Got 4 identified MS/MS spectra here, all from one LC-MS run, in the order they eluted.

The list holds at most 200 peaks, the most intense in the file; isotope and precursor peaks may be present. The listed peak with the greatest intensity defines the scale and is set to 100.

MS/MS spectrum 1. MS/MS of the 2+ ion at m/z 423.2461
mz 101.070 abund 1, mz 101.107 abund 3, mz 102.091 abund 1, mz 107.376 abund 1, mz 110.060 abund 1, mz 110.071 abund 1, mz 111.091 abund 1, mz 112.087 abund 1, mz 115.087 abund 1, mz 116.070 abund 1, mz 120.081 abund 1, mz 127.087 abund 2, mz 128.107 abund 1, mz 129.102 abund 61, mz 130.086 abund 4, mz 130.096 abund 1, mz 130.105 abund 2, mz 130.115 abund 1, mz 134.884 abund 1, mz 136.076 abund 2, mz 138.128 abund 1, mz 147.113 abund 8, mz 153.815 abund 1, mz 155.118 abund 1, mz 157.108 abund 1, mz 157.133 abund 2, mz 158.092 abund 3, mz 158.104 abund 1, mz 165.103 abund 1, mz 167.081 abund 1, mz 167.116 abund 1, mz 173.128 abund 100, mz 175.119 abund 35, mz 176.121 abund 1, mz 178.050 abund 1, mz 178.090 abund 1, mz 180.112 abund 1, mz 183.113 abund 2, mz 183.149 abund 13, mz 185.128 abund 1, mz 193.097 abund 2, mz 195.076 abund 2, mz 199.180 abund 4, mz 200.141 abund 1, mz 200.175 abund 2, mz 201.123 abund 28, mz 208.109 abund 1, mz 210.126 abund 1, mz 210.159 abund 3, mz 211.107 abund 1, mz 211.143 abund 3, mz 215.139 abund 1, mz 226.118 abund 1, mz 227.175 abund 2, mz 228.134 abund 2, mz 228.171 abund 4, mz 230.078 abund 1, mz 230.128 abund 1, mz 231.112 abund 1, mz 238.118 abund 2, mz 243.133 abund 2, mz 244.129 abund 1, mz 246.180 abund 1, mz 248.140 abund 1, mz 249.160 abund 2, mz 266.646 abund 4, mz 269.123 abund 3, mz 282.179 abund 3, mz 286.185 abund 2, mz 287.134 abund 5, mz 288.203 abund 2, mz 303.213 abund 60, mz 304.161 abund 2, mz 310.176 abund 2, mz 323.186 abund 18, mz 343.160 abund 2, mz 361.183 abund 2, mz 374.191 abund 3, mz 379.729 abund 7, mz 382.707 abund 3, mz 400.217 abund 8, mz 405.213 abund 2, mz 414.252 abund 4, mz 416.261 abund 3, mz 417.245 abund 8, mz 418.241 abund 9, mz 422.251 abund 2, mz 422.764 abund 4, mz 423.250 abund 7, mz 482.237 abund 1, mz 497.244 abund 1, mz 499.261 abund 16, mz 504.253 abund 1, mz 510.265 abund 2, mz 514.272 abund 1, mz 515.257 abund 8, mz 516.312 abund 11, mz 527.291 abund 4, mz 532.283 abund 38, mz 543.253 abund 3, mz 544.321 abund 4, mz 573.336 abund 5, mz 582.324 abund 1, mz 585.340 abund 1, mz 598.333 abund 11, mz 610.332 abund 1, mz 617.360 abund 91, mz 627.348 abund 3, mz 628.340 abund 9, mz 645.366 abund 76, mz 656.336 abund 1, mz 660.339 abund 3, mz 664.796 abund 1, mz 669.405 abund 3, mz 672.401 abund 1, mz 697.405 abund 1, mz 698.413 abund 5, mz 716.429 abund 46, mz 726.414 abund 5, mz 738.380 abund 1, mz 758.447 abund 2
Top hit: SLLNDKR
Certainty: confident, 99%
Other contenders: none
PTMs: none
Theoretical neutral mass: 844.4767 Da
Backbone bonds with an ion: 6 of 6
Order not fixed by the main ion series: none
Assigned peaks:
- 173.128: a2
- 645.366: y5
- 303.213: y2
- 532.283: y4
- 175.119: y1
- 201.123: b2
- 323.186: y5^2
- 628.340: y5-NH3
- 418.241: y3
- 515.257: y4-NH3
- 379.729: y6^2
- 199.180: int. LL-CO
- 266.646: y4^2
- 158.092: y1-NH3
- 101.107: K immonium
- 286.185: y2-NH3
- 343.160: int. LND
- 758.447: y6
- 183.113: b2-H2O
- 227.175: int. LL
- 228.134: int. LN
- 157.108: y1-H2O
- 244.129: int. DK
- 112.087: R-NH3 immonium
- 230.078: int. ND
- 176.121: y1 iso1
- 514.272: y4-H2O
- 200.141: int. LN-CO

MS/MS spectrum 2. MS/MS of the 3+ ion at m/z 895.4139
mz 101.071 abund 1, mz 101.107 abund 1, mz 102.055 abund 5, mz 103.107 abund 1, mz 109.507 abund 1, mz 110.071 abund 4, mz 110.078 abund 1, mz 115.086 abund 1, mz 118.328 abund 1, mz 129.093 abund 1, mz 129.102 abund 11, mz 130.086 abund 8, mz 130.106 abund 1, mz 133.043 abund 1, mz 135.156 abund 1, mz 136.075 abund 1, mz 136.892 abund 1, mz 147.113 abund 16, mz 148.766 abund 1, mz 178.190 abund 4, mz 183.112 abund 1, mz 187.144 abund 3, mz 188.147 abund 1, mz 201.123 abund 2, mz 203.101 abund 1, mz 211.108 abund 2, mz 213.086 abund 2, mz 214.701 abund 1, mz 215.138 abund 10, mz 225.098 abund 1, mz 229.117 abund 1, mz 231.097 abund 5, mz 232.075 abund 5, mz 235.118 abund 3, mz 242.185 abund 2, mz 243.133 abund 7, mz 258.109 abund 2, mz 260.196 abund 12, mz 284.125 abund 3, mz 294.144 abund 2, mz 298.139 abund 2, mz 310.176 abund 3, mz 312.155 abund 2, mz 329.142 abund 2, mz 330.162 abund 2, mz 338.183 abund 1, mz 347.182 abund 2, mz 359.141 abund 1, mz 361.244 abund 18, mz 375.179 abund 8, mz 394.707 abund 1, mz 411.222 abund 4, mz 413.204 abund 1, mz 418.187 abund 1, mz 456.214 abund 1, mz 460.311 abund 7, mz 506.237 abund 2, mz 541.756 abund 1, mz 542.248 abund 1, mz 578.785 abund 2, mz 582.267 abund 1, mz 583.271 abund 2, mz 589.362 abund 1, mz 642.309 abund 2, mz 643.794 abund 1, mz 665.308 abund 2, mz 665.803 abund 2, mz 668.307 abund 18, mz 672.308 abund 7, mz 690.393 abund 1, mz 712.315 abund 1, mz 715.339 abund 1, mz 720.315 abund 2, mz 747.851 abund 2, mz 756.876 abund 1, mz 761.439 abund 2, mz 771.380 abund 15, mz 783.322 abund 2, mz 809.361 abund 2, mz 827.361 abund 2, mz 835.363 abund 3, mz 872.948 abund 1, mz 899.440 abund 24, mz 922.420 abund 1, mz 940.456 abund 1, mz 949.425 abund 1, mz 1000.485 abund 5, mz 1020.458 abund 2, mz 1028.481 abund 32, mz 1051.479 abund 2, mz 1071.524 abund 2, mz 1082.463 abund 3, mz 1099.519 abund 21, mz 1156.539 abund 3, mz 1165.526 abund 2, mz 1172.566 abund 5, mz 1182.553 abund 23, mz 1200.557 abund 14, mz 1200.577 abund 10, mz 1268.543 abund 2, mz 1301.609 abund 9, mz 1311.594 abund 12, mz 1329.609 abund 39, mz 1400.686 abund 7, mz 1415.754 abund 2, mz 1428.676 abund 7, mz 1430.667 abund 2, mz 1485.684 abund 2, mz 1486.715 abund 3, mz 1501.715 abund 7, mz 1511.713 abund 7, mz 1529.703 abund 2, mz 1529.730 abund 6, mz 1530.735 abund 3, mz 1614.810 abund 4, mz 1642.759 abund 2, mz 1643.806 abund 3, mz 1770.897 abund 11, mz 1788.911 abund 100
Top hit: LETDSGLEHSLPHSVGNQDPC[Carbamidomethyl]TYK
Certainty: fairly confident, 90%
Other contenders: none
PTMs: carbamidomethylation on C21
Theoretical neutral mass: 2683.2184 Da
Backbone bonds with an ion: 8 of 23
Order not fixed by the main ion series: L1-E2, T3-L11, P12-H13, S14-V15, G16-D19, P20-C21
Assigned peaks:
- 1182.553: b11
- 668.307: y5
- 147.113: y1
- 129.102: y1-H2O
- 215.138: a2
- 130.086: y1-NH3
- 243.133: b2
- 102.055: E immonium
- 411.222: y3
- 110.071: H immonium
- 1082.463: y9
- 310.176: y2
- 1051.479: b10-H2O
- 1485.684: b14-H2O
- 1268.543: y11
- 136.075: Y immonium
- 101.071: Q immonium
- 582.267: y10-H2O^2
- 133.043: C(cam) immonium
- 101.107: K immonium
- 130.106: y1-H2O iso1
Likely co-fragmented peptide: MSRPEAVQEATEVTLK/2 at m/z 894.96, with y2 260.196, y3 361.244, b3 375.179, y4 460.311, b6 672.308, y7 761.439, b7 771.380, b8 899.440, b9 1028.481, b10 1099.519, b11 1200.557, b12 1329.609, b13 1428.676, b14 1529.730

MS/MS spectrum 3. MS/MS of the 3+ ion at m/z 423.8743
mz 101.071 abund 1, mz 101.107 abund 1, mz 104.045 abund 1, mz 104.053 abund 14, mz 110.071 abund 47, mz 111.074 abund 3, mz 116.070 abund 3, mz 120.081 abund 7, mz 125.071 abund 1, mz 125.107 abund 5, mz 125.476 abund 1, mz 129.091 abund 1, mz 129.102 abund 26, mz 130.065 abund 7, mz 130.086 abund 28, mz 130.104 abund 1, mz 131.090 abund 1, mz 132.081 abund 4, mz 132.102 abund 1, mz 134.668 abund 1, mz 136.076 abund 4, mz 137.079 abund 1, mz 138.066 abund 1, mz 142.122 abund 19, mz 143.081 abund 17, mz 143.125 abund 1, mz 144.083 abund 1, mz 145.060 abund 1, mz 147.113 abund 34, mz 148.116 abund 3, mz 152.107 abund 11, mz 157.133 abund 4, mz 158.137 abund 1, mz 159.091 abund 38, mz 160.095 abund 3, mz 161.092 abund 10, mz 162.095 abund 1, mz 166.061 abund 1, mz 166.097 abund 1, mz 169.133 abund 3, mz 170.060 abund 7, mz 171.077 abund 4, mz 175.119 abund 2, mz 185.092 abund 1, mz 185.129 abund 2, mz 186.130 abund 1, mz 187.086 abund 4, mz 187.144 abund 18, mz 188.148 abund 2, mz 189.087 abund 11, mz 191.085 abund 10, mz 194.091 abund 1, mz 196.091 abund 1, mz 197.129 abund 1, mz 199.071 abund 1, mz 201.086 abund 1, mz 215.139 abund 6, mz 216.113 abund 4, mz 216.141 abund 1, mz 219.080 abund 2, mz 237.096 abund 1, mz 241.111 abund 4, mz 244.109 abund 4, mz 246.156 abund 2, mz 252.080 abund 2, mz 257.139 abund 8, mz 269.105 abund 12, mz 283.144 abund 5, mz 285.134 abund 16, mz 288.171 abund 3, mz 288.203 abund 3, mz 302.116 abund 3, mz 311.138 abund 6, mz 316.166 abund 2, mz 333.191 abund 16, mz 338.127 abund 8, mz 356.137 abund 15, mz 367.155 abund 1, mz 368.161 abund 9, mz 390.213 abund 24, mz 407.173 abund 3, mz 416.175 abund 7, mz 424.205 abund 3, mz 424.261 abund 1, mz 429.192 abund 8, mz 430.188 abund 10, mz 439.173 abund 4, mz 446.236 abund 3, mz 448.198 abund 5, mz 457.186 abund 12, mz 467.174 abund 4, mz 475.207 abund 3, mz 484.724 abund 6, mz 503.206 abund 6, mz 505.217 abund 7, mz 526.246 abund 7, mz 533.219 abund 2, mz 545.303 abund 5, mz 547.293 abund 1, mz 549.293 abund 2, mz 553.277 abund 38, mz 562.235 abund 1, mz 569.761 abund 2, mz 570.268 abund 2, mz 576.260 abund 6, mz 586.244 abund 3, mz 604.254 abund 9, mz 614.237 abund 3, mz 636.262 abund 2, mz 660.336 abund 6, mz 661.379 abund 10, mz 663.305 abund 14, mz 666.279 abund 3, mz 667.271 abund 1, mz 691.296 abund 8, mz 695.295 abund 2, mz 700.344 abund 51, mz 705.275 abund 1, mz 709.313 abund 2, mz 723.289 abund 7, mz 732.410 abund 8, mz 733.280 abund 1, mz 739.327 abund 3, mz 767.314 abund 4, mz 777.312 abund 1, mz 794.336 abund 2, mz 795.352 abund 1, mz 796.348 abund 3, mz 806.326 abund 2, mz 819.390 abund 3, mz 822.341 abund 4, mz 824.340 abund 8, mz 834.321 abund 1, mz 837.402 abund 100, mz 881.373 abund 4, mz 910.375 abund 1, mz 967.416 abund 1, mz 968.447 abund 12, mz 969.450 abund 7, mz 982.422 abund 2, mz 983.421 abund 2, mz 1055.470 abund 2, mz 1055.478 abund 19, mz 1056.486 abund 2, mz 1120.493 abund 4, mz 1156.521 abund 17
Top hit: LTSMHFYGWK
Certainty: confident, 99%
Other contenders: none
PTMs: none
Theoretical neutral mass: 1268.6012 Da
Backbone bonds with an ion: 9 of 9
Order not fixed by the main ion series: none
Assigned peaks:
- 837.402: y6
- 700.344: y5
- 110.071: H immonium
- 553.277: y4
- 159.091: W immonium
- 147.113: y1
- 130.086: y1-NH3
- 129.102: y1-H2O
- 390.213: y3
- 1055.478: y8
- 187.144: a2
- 1156.521: y9
- 285.134: int. HF
- 333.191: y2
- 356.137: int. SMH
- 104.053: M immonium
- 269.105: int. MH
- 968.447: y7
- 457.186: int. TSMH
- 189.087: int. TS
- 161.092: int. TS-CO
- 191.085: int. SM-CO
- 368.161: int. FYG
- 257.139: int. HF-CO
- 338.127: int. SMH-H2O
- 120.081: F immonium
- 505.217: int. HFYG
- 969.450: y7 iso1
- 416.175: int. MHF
- 215.139: b2
- 503.206: int. SMHF
- 484.724: y7^2
- 311.138: int. FY
- 283.144: int. FY-CO
- 448.198: int. HFY
- 244.109: int. GW
- 241.111: int. MH-CO
- 216.113: int. GW-CO
- 136.076: Y immonium
- 171.077: int. TS-H2O
- 160.095: W immonium iso1
- 407.173: int. YGW
- 111.074: H immonium iso1
- 148.116: y1 iso1
- 316.166: y2-NH3
- 188.148: a2 iso1
- 1056.486: y8 iso1
- 219.080: int. SM
- 569.761: y9-H2O^2
- 570.268: y9-H2O^2 iso1
- 131.090: y1-NH3 iso1
- 197.129: b2-H2O
- 130.104: y1-H2O iso1
- 216.141: b2 iso1
- 137.079: Y immonium iso1
- 101.107: K immonium
- 162.095: int. TS-CO iso1

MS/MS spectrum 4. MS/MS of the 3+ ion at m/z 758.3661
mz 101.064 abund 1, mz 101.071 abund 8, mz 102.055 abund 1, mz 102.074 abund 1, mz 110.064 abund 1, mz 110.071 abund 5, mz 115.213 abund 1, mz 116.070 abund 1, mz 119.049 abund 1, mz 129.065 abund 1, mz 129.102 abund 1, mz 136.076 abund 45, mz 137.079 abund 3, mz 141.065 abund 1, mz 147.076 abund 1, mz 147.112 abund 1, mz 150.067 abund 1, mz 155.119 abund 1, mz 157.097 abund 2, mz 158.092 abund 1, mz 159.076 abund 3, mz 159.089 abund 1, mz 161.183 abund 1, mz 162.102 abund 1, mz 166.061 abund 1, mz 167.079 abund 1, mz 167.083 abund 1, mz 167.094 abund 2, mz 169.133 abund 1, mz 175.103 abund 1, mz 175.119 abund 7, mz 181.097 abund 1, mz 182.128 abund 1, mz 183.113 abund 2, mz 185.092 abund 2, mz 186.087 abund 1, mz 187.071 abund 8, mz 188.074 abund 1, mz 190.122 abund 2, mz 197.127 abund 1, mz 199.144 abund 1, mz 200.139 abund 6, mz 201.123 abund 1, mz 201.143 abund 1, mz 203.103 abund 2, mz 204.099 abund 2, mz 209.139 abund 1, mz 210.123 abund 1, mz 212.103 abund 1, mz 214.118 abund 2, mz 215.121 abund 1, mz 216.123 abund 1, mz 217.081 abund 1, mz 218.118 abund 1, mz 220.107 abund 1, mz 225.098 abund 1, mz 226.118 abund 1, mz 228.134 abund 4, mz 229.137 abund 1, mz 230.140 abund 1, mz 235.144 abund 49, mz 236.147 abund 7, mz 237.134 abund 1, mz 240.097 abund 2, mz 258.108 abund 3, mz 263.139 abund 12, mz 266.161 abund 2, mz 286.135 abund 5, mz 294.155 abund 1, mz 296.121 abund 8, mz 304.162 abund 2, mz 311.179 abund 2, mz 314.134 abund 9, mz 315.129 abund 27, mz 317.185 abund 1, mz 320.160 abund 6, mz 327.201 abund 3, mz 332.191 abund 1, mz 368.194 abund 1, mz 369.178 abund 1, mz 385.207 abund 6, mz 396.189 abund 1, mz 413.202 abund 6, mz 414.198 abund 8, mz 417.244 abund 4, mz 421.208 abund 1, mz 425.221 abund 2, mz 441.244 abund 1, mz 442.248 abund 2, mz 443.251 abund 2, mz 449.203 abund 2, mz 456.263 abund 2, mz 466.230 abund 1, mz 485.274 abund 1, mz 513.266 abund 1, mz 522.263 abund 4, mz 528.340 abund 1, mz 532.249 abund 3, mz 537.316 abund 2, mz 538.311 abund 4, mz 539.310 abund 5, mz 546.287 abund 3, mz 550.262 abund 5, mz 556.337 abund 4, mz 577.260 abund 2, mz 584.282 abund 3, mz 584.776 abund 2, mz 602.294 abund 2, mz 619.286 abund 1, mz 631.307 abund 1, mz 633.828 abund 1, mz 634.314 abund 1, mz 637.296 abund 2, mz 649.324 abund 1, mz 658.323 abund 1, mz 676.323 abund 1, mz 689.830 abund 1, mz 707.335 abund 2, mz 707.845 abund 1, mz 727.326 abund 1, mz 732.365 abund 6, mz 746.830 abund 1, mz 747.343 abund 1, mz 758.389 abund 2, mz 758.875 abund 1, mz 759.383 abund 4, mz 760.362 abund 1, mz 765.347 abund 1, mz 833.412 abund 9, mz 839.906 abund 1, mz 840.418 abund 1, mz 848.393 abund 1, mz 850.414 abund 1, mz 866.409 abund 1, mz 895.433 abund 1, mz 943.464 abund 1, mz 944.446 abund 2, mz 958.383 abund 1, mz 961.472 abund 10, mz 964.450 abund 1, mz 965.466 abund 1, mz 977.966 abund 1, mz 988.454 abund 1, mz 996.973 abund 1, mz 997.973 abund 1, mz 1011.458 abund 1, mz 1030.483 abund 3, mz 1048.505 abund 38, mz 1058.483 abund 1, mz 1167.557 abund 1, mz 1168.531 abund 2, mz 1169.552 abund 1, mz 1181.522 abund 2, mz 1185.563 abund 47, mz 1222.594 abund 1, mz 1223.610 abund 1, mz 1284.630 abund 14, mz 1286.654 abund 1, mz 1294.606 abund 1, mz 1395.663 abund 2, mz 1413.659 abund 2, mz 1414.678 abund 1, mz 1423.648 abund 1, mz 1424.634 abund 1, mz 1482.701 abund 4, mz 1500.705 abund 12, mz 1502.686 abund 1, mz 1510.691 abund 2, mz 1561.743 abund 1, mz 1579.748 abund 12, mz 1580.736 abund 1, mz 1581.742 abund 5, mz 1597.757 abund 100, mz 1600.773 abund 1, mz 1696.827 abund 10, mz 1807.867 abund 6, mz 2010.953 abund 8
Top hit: YVGEQVPSEVHSQTWELER
Certainty: confident, 99%
Other contenders: none
PTMs: none
Theoretical neutral mass: 2272.0760 Da
Backbone bonds with an ion: 17 of 18
Order not fixed by the main ion series: Y1-V2
Assigned peaks:
- 1597.757: y13
- 235.144: a2
- 1185.563: y9
- 136.076: Y immonium
- 1048.505: y8
- 315.129: int. GEQ
- 1284.630: y10
- 263.139: b2
- 1579.748: y13-H2O
- 1500.705: y12
- 1696.827: y14
- 961.472: y7
- 314.134: int. PSE
- 833.412: y6
- 187.071: int. GE
- 101.071: Q immonium
- 2010.953: y17
- 296.121: int. PSE-H2O
- 414.198: int. VGEQ
- 236.147: a2 iso1
- 175.119: y1
- 413.202: int. VPSE
- 1807.867: y15-NH3
- 732.365: y5
- 200.139: int. QV-CO
- 320.160: b3
- 550.262: int. PSEVH
- 110.071: H immonium
- 417.244: y3
- 1482.701: y12-H2O
- 228.134: int. QV
- 258.108: int. EQ
- 584.282: y9-H2O^2
- 546.287: y4
- 137.079: Y immonium iso1
- 159.076: int. GE-CO
- 1395.663: y11-H2O
- 185.092: int. PS
- 577.260: b5
- 240.097: int. EQ-H2O
- 637.296: int. PSEVHS
- 449.203: b4
- 304.162: y2
- 707.335: y11^2
- 157.097: int. VG
- 944.446: y7-NH3
- 584.776: y9-NH3^2
- 1168.531: y9-NH3
- 1167.557: y9-H2O
- 237.134: int. VH
- 421.208: a4
- 1294.606: b12-H2O
- 225.098: int. HS
- 201.143: int. QV-CO iso1
- 102.055: E immonium
- 1423.648: b13-NH3
- 229.137: int. QV iso1
- 167.079: int. PS-H2O
- 188.074: int. GE iso1
- 943.464: y7-H2O
- 658.323: b6-H2O
- 159.089: W immonium
- 996.973: y17-H2O^2
- 129.102: int. VG-CO
- 839.906: y14-H2O^2
- 209.139: int. VH-CO
- 169.133: int. VP-CO
- 676.323: b6
- 197.127: int. VP
- 102.074: Q immonium iso1
- 158.092: y1-NH3
- 217.081: int. SE

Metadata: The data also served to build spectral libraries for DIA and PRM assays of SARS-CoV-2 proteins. Enzymatic digestion was performed using trypsin. The measurements were made on Orbitrap Fusion Lumos.